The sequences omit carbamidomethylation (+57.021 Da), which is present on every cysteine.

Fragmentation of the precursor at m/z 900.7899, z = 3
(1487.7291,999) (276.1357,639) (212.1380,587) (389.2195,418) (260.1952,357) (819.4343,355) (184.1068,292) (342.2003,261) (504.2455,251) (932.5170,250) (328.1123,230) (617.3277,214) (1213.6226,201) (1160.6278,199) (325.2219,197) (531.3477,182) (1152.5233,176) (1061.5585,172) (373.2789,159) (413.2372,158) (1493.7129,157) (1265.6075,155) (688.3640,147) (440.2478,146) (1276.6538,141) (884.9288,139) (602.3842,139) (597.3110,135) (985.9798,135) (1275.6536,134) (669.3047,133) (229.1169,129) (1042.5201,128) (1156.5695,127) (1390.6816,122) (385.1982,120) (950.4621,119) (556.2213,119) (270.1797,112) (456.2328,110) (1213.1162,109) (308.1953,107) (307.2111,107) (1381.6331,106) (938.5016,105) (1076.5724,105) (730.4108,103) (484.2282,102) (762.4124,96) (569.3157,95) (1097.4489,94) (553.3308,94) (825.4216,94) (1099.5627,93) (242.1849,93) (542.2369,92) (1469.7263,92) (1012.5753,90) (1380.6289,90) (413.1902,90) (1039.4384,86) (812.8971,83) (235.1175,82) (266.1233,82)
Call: M(ox)KLDILAFGAHPDDVELGCAGTILK
How sure: 99%
Modifications: oxidation on M1
Formula: C119H194N30O37S2
Monoisotopic mass: 2699.3663 Da
Precursor mass error: -6.8 ppm
Backbone bonds with an ion: 19 of 24
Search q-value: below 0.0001
Ion assignments:
212.14: b2-CH4SO
229.12: internal-LD
235.12: internal-HP
242.18: y2-H2O
260.20: y2
266.12: internal-GAH
276.14: b2
325.22: b3-CH4SO
328.11: internal-PDD
342.20: internal-LDI
373.28: y3
389.22: b3
413.19: internal-FGAH
413.24: internal-DILA
440.25: b4-CH4SO
504.25: b4
531.35: y5
553.33: b5-CH4SO
556.22: internal-PDDVE
602.38: y6
617.33: b5
669.30: internal-PDDVEL
730.41: b6
762.41: y7
812.90: y15²⁺
819.43: y8
884.93: b16²⁺
932.52: y9
950.46: y18²⁺
985.98: y19²⁺
1012.58: b10-CH4SO
1042.52: y20²⁺
1061.56: y10
1076.57: b10
1156.57: y22²⁺
1160.63: y11
1213.12: y23²⁺
1213.62: b11
1275.65: y12
1276.65: y12 isotope
1390.68: y13
1469.73: y14-H2O
1487.73: y14

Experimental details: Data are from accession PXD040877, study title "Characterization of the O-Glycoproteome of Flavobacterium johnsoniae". This one is from Flavobacterium johnsoniae UW101. Proteolytic enzyme: trypsin. The peptides were measured on Orbitrap Fusion Lumos.